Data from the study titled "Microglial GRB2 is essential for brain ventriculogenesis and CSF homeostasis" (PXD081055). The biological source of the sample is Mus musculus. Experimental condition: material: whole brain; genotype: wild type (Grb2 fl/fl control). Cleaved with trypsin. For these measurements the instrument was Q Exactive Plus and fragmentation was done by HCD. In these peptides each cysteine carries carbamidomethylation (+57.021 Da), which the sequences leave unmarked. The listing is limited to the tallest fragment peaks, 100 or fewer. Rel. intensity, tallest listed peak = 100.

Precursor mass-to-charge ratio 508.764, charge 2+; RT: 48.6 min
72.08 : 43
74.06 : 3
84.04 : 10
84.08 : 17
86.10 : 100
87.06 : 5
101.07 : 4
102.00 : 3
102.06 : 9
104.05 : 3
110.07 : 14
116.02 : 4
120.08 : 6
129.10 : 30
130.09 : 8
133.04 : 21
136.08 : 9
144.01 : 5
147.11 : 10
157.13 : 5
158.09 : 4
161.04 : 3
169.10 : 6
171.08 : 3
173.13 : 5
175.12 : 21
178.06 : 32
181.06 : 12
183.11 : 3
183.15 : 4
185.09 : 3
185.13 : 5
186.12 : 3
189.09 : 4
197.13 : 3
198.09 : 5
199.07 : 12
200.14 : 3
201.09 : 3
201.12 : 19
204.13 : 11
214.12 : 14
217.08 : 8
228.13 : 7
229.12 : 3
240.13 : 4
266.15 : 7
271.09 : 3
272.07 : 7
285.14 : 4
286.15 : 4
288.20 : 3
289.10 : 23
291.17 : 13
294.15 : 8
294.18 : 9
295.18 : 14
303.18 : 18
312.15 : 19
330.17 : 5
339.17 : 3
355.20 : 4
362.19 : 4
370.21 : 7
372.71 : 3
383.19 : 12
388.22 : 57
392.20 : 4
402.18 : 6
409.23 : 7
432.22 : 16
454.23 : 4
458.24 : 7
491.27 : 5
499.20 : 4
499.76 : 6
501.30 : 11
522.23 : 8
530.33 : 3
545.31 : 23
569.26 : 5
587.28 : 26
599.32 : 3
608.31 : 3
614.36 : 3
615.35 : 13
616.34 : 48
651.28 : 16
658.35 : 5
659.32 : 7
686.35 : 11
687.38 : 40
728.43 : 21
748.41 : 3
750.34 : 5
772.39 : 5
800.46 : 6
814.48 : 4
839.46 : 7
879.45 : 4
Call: CQLNLPSGK (99%)
Modifications: only the fixed ones; Calculated mass: 1015.5121 Da; Matched intensity: 37%; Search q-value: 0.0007; Protein's organism: Mus musculus; Order not fixed by the main ion series: C1-Q2
Fragment matches:
imm(L/I)	86.10
y4	388.22
y1-18	129.10
b2	289.10
a1	133.04
y7	728.43
imm(K-17)	84.08
y3	291.17
y6	615.35
y5	501.30
y2	204.13
y1	147.11
imm(Q-17)	84.04
y1-17	130.09
y4-18	370.21
y8-17	839.46
b2-17	272.07
b3	402.18
parent-18(2+)	499.76
imm(N)	87.06
imm(Q)	101.07
b4-17	499.20
internal LPSG	355.20
b2-18	271.09
y2-18	186.12